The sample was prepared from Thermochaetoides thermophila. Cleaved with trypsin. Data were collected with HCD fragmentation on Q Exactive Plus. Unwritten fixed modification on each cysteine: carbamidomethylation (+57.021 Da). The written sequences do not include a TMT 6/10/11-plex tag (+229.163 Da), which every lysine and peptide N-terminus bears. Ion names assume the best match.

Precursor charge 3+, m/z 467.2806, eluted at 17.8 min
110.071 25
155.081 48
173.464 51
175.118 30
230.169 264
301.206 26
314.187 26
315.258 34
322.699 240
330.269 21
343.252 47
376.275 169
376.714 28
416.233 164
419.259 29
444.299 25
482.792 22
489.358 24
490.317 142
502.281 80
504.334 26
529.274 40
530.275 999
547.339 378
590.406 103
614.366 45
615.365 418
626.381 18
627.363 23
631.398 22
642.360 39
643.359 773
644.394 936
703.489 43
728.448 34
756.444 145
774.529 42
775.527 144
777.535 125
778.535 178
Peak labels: 155.081 [internal PG] | 230.169 [tag ion] | 301.206 [b1+] | 314.187 [y4-NH3++] | 322.699 [y4++] | 376.275 [y1+] | 416.233 [b2+] | 490.317 [y2+] | 502.281 [a3+] | 530.275 [b3+] | 547.339 [y3+] | 615.365 [a4+] | 626.381 [y4-H2O+] | 627.363 [y4-NH3+] | 643.359 [b4+] | 644.394 [y4+] | 728.448 [a5+] | 756.444 [b5+]
Plausible peptides: {"ADNILPGNK": "99%"}
Modifications: only the fixed ones; Formula: C56[13C]8H108N14[15N]2O18; Share of listed intensity explained: 81%; Cleavages seen: 8 of 8; Observed mass: 1398.820 Da